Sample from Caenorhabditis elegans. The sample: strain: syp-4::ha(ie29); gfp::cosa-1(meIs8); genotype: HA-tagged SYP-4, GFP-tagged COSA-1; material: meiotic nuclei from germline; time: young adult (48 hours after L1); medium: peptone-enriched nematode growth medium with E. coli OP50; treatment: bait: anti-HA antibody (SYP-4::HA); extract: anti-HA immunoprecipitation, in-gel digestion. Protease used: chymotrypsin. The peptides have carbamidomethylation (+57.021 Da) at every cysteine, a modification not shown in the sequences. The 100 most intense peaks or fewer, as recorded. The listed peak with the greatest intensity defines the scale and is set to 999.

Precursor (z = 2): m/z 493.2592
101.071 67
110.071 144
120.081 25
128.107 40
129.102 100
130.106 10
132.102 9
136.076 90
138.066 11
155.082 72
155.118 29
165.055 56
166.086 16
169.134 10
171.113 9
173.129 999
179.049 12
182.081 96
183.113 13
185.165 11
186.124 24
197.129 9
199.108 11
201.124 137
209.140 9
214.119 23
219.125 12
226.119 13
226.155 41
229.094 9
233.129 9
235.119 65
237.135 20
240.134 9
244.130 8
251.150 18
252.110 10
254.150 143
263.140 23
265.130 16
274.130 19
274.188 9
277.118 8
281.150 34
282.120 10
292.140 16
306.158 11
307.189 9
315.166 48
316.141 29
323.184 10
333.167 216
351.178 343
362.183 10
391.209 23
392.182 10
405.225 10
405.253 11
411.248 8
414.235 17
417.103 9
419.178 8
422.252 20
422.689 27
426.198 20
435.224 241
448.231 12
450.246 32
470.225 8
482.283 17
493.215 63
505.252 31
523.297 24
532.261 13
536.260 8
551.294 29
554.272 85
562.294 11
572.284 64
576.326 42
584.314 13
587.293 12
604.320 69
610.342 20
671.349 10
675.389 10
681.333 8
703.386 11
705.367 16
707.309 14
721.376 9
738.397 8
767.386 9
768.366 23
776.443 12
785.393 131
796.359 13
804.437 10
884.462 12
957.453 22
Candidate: TVNVHPGVY
Match probability: 0.99
Chemical formula: C45H68N12O13 | Error: +1.0 ppm | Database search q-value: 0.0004 | Stretches of unproven order: P6-G7
Fragment matches:
  173.13 a2
  351.18 internal NVH
  435.22 y4
  110.07 imm H
  254.15 internal PGV
  201.12 b2
  785.39 y7
  182.08 y1
  136.08 imm Y
  155.08 internal PG
  235.12 internal HP
  572.28 y5
  315.17 b3
  281.15 y2
  450.25 internal VNVH
  551.29 b5
  523.30 a5
  186.12 internal VN-CO
  391.21 internal VHPG
  768.37 y7-NH3
  263.14 y2-H2O
  214.12 internal VN
  237.14 internal VH
  414.24 b4
  705.37 b7
  292.14 internal HPG
  183.11 b2-H2O
  448.23 internal NVHP
  884.46 y8
  776.44 a8
  671.35 y6
  804.44 b8
  209.14 internal VH-CO